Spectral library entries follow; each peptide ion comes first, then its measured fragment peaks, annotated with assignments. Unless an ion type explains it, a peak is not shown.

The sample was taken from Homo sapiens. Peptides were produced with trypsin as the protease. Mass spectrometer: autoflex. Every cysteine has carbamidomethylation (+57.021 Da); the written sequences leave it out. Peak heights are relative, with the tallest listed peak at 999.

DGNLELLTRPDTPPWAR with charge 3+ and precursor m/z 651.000
• picco 287.099 int. 204 b3
• picco 355.175 int. 53 int PWA
• picco 512.197 int. 122 b5-NH3
• picco 529.220 int. 143 b5
• picco 529.286 int. 86 y4
• picco 548.282 int. 121 y9^2
• picco 598.815 int. 242 y10^2
• picco 626.342 int. 55 y5
• picco 645.001 int. 75 parent-H2O^3
• picco 655.349 int. 410 y11^2
• picco 711.894 int. 999 y12^2
• picco 727.388 int. 207 y6
• picco 738.356 int. 86 b7-NH3
• picco 767.402 int. 88 y13-H2O^2
• picco 776.413 int. 802 y13^2
• picco 832.955 int. 269 y14^2
• picco 909.983 int. 55 y16-NH3^2
• picco 939.458 int. 82 y8
• picco 940.462 int. 94 y8 isotope
Match confidence: confident, 99%

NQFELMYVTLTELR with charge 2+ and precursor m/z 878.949
• picco 243.105 int. 313 b2
• picco 390.177 int. 425 b3
• picco 400.217 int. 128 y3-NH3
• picco 502.190 int. 248 b4-NH3
• picco 518.295 int. 143 y4
• picco 519.219 int. 230 b4
• picco 615.273 int. 137 b5-NH3
• picco 631.375 int. 368 y5
• picco 632.299 int. 402 b5
• picco 732.422 int. 870 y6
• picco 746.306 int. 120 b6-NH3
• picco 763.346 int. 146 b6
• picco 831.485 int. 771 y7
• picco 909.377 int. 140 b7-NH3
• picco 994.556 int. 968 y8
• picco 1125.596 int. 999 y9
• picco 1238.694 int. 224 y10
• picco 1367.749 int. 105 y11
Match confidence: confident, 99%